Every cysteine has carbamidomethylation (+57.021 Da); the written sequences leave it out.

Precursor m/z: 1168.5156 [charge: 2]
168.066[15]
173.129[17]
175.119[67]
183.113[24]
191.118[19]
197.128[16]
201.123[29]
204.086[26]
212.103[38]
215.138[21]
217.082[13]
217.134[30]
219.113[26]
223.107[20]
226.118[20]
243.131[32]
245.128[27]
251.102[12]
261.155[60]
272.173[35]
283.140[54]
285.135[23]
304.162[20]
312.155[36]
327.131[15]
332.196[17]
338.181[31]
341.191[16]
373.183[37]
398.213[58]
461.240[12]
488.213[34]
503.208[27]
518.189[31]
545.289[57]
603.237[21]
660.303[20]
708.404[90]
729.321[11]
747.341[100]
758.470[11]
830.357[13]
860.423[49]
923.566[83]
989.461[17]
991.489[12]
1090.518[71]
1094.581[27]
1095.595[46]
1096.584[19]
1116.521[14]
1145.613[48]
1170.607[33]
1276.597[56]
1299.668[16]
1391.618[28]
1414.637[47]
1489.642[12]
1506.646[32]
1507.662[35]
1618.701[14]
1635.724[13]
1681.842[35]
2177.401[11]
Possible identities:
1) ISEAGPFQDDWTEISDFHNK (prob. 0.90)
Molecular formula: C104H146N26O36
Calculated mass: 2335.0393 Da
Explained intensity: 40%
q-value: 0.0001
From protein: 26S proteasome non-ATPase regulatory subunit 13 (C4QP66)
Organism: Schistosoma mansoni
Neutral mass: 2335.017 Da
Order not fixed by the main ion series: I1-S2, E3-Q8, N19-K20
Peak annotations: 261.155 is y2 +NK, 398.213 is y3 +H, 545.289 is y4 +F, 660.303 is y5 +D, 747.341 is y6 +S, 860.423 is y7 +I, 989.461 is y8 +E, 1090.518 is y9 +T, 1276.597 is y10 +W, 1391.618 is y11 +D, 1506.646 is y12 +D, 201.123 is b2 +IS, 729.321 is y6-H2O, 183.113 is b2-H2O, 312.155 is b3-H2O, 173.129 is a2, 226.118 is AGP internal, 373.183 is PFQ internal, 488.213 is PFQD internal, 518.189 is DDWT internal, 603.237 is PFQDD internal

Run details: The sample derives from Schistosoma mansoni. Adult worms perfused from mice at 45 days, fixed in RNAlater, microdissected; sonicated, RapiGest denaturation, reduction/alkylation, trypsin digestion; nano-LC-MS/MS DDA on Q Exactive HF, Orbitrap Fusion (CID/HCD) or Q Exactive (geLC). The sample: material: male head; time: adult, 45 days after mouse infection; sex: male. Protease used: trypsin.